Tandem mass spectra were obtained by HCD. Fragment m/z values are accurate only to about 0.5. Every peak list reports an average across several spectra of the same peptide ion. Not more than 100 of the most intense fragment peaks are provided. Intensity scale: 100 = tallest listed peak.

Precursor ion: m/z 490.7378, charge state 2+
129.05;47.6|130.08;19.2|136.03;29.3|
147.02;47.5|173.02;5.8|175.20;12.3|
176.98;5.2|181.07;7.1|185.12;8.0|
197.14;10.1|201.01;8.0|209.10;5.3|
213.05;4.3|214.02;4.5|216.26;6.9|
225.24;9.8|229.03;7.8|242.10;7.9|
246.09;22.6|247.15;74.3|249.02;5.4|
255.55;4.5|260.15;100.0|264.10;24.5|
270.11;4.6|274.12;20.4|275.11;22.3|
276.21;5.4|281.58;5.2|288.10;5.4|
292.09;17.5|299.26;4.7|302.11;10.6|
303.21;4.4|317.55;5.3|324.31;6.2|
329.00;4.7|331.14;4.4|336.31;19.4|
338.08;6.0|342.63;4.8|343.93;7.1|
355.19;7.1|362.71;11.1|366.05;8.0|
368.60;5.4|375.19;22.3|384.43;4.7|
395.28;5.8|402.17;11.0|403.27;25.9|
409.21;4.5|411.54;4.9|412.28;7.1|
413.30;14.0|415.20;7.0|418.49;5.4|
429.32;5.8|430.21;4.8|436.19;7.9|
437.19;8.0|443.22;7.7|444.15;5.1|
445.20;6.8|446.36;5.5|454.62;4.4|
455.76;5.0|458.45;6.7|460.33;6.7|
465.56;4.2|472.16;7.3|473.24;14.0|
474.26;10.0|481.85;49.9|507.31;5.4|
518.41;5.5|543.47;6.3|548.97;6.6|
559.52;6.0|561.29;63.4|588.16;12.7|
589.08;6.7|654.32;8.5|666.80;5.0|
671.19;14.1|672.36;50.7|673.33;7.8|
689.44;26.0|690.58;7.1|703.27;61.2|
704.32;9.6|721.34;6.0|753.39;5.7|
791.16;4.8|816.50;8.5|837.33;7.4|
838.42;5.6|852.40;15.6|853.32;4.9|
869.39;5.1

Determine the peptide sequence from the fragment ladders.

The precursor's neutral mass is 979.461 Da, given m/z 490.7378 and charge 2+.

y series, reading in from the C-terminus, initial value water plus a proton (19.018):
y1 147.02: +128.00 = K/Q
y2 260.15: +113.13 = L/I
y3 375.19: +115.04 = D
y? 561.29: +186.10 = perhaps W, or A + D, or E + G, or S + V (order unknown)
y? 689.44: +128.15 = K/Q
y? 852.40: +162.96 = Y
Going from the last y ion to the whole peptide (MH+): 128.07 = K/Q

b ladder, starting at 1.007 for a proton, read from the N-terminus:
b2 292.09: +291.08 = perhaps K/Q + Y (order unknown)
b? 721.34: +429.25 = a gap that this step does not resolve
Gap between the last b ion and the whole peptide (MH+, less water): 241.12 = perhaps K/Q + L/I (order unknown)

From these steps alone: (K/Q)Y(K/Q)[186.10]DL(K/Q). Each L may be isoleucine.

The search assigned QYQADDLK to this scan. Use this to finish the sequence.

- AD: calculated 186.064, observed 186.10
Total: 979.461 Da calculated, 979.461 Da from the precursor.

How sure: confident
Explained peaks: y2 at 260.15, y5 at 561.29, b6-H2O at 703.27, p-H2O++ at 481.85, y1-H2O at 129.05, y1 at 147.02, Imm-Y at 136.03, y6 at 689.44, b3-NH3 at 403.27, a2 at 264.10, b2-NH3 at 275.11, y3 at 375.19, b2-H2O at 274.12, y6-H2O++ at 336.31, b2 at 292.09, y7 at 852.40, b4-H2O or y4-NH3 at 473.24, b5-H2O at 588.16, b3-H2O at 402.17, b6-H2O 13C at 704.32, y4-H2O at 472.16, y6 13C at 690.58, b6 at 721.34, y7 13C at 853.32